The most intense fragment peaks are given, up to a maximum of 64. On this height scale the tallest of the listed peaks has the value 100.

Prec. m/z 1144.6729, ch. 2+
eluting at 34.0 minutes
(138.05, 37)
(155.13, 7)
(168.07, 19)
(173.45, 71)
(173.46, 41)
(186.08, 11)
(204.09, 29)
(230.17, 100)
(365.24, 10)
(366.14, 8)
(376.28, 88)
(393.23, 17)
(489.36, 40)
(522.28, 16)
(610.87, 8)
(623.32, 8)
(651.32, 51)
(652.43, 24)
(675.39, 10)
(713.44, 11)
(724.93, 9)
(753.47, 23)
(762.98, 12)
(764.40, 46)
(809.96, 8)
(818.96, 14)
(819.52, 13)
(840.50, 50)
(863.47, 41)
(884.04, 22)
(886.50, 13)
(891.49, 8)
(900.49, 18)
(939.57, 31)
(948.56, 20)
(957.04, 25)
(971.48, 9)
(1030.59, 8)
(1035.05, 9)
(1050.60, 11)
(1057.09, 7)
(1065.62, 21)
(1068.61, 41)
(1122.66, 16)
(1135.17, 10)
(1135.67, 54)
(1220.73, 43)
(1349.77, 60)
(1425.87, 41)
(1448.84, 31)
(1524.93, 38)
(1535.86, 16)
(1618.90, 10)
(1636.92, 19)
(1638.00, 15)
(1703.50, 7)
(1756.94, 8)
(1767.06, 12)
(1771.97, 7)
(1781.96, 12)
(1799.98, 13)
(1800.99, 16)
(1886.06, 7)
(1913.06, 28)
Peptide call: (tmt)-YEEIVK(tmt)EVSTYIK(tmt)
Confidence: 99%
Runners-up: n/a
Share of listed intensity explained: 76%; Neutral mass: 2287.331 Da
Marked peaks: 376.28 is y_1 +K(tmt) | 489.36 is y_2 +I | 652.43 is y_3 +Y | 753.47 is y_4 +T | 840.50 is y_5 +S | 939.57 is y_6 +V | 1068.61 is y_7 +E | 1425.87 is y_8 +K(tmt) | 713.44 is y_8^2 | 1524.93 is y_9 +V | 762.98 is y_9^2 | 819.52 is y_10^2 +I | 1767.06 is y_11 +E | 884.04 is y_11^2 | 948.56 is y_12^2 +E | 393.23 is b_1 +(tmt)-Y | 522.28 is b_2 +E | 651.32 is b_3 +E | 764.40 is b_4 +I | 863.47 is b_5 +V | 1220.73 is b_6 +K(tmt) | 610.87 is b_6^2 | 1349.77 is b_7 +E | 675.39 is b_7^2 | 1448.84 is b_8 +V | 724.93 is b_8^2 | 1535.86 is b_9 +S | 1636.92 is b_10 +T | 818.96 is b_10^2 | 1799.98 is b_11 +Y | 900.49 is b_11^2 | 1913.06 is b_12 +I | 957.04 is b_12^2 | 1050.60 is y_7-H2O | 1618.90 is b_10-H2O | 809.96 is b_10-H2O^2 | 1781.96 is b_11-H2O | 891.49 is b_11-H2O^2 | 365.24 is a_1 | 623.32 is a_3 | 1135.67 is parent-H2O^2 | 230.17 is cleaved tag | 1800.99 is b_11+i

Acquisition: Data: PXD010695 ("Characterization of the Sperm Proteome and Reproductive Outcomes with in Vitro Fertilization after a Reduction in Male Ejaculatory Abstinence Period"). organism=Homo sapiens. Enzymatic digestion was performed using trypsin. These are HCD spectra acquired on Orbitrap Fusion.